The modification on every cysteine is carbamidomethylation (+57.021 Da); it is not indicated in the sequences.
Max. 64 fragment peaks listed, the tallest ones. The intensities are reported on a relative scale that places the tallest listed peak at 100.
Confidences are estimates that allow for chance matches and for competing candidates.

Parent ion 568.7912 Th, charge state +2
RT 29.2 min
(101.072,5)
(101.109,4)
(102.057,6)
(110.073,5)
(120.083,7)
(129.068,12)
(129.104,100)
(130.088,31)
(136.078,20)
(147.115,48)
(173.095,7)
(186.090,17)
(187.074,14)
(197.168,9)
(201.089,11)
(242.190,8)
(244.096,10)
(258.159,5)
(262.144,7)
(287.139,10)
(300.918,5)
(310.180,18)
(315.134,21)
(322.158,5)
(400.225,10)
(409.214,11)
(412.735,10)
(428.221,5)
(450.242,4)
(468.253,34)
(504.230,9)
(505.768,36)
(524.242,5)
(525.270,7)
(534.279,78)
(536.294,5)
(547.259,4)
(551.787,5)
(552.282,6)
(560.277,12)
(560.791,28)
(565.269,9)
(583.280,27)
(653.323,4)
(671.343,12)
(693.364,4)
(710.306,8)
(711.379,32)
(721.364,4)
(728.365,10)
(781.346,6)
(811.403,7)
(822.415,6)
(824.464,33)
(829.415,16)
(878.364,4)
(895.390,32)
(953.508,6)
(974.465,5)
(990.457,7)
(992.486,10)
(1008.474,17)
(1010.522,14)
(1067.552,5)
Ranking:
1. KINAGEDFDK 99%
Formula: C49H77N13O18
Monoisotopic mass: 1135.5510 Da
Share of listed intensity explained: 35%
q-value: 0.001
Termini: one end was not made by the enzyme
Order not fixed by the main ion series: G5-E6
Ion assignments:
a1	101.109
imm E	102.057
imm F	120.083
y1-H2O	129.104
y1-NH3	130.088
y1	147.115
b2	242.190
y2	262.144
y3	409.214
y4	524.242
p-NH3++	560.277
y6	710.306
b7	728.365
y7	781.346
y8-NH3	878.364
y8	895.390
b9	990.457
y9	1008.474

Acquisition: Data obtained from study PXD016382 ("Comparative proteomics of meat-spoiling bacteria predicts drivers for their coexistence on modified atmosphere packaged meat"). Sample details: material: bacterial cells; medium: meat simulation medium; time: exponential growth phase. The peptides come from proteins digested with trypsin. Instrument and fragmentation method: Q Exactive HF-X, HCD.